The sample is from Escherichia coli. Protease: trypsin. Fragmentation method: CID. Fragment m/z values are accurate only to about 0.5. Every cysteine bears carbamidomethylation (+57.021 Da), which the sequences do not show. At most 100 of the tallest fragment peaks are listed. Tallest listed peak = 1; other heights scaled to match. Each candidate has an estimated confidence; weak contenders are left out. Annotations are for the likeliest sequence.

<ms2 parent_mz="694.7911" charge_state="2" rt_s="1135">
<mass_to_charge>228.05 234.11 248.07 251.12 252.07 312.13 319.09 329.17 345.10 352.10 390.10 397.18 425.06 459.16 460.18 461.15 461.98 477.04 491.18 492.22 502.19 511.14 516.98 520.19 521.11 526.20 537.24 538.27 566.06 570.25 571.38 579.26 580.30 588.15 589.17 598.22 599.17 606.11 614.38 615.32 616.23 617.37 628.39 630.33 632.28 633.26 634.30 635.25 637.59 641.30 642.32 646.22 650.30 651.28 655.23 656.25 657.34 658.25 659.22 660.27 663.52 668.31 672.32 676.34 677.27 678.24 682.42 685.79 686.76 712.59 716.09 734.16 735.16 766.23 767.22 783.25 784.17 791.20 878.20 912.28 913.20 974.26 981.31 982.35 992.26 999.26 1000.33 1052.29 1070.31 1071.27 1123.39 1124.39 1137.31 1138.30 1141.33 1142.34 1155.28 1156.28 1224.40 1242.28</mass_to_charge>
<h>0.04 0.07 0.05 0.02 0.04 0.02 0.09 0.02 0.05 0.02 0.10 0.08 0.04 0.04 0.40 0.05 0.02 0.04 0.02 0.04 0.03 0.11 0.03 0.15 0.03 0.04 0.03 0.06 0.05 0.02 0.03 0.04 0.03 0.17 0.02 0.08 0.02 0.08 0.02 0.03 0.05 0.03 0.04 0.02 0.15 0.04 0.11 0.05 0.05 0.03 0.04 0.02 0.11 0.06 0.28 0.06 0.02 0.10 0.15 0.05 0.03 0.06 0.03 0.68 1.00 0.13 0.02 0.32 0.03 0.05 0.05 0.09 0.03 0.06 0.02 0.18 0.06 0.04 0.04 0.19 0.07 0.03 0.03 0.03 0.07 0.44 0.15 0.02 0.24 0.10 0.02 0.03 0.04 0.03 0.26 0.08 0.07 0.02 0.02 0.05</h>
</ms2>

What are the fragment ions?
| m/z | ion |
|---|---|
| 234.11 | y2 |
| 248.07 | b2 |
| 319.09 | b3 |
| 390.10 | b4 |
| 397.18 | y3 |
| 459.16 | b5-H2O |
| 477.04 | b5 |
| 511.14 | y4 |
| 588.15 | b6-H2O |
| 589.17 | b6-H2O M+1 |
| 598.22 | y5 |
| 599.17 | y5 M+1 |
| 606.11 | b6 |
| 655.23 | y6 |
| 656.25 | y6 M+1 |
| 685.79 | precursor-H2O++ |
| 716.09 | b7-H2O |
| 734.16 | b7 |
| 735.16 | b7 M+1 |
| 766.23 | y7-NH3 |
| 767.22 | y7-NH3 M+1 |
| 783.25 | y7 |
| 784.17 | y7 M+1 |
| 791.20 | b8 |
| 878.20 | b9 |
| 912.28 | y8 |
| 913.20 | y8 M+1 |
| 974.26 | b10-H2O |
| 981.31 | y9-H2O |
| 982.35 | y9-NH3 |
| 992.26 | b10 |
| 999.26 | y9 |
| 1000.33 | y9 M+1 |
| 1052.29 | y10-H2O |
| 1070.31 | y10 |
| 1071.27 | y10 M+1 |
| 1123.39 | y11-H2O |
| 1124.39 | y11-NH3 |
| 1137.31 | b11-H2O |
| 1141.33 | y11 |
| 1142.34 | y11 M+1 |
| 1155.28 | b11 |
| 1156.28 | b11 M+1 |
| 1224.40 | b12-H2O |
| 1242.28 | b12 |

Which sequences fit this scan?
SCAASEQGSNYSK [99%]

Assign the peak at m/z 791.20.
The annotation at m/z 791.20 is b8, which stands for the first 8 residues (SCAASEQG), charge 1+.

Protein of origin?
Dipeptide-binding protein (dppA, P23847), residues 449 to 461.

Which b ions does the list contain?
b2, b3, b4, b5, b6, b7, b8, b9, b10, b11 and b12.